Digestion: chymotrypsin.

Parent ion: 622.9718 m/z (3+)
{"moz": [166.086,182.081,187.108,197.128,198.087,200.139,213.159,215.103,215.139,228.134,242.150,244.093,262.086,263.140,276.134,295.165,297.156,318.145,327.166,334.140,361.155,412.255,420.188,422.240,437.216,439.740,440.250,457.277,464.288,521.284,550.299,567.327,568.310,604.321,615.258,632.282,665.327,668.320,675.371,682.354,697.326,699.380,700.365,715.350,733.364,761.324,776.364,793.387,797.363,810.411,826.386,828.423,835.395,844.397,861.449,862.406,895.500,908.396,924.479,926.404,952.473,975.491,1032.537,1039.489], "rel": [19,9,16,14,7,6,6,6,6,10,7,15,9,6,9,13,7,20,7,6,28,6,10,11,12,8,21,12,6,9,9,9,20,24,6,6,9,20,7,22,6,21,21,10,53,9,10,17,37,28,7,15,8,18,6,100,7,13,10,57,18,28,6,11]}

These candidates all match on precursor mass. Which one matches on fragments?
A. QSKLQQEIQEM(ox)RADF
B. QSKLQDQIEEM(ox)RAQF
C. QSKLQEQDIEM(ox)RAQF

B fits best. Matched b and y ion counts: 2 for A, 9 for B and 5 for C.

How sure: 0.99
Assigned peaks:
166.086,y1
521.284,y4
668.320,y5
797.363,y6
926.404,y7
1039.489,y8
457.277,b4
700.365,b6
828.423,b7
276.134,y2-18
604.321,y5-64
733.364,y6-64
862.406,y7-64
908.396,y7-18
975.491,y8-64
198.087,b2-18
327.166,b3-17
440.250,b4-17
567.327,b5-18
568.310,b5-17
682.354,b6-18
810.411,b7-18
924.479,b8-17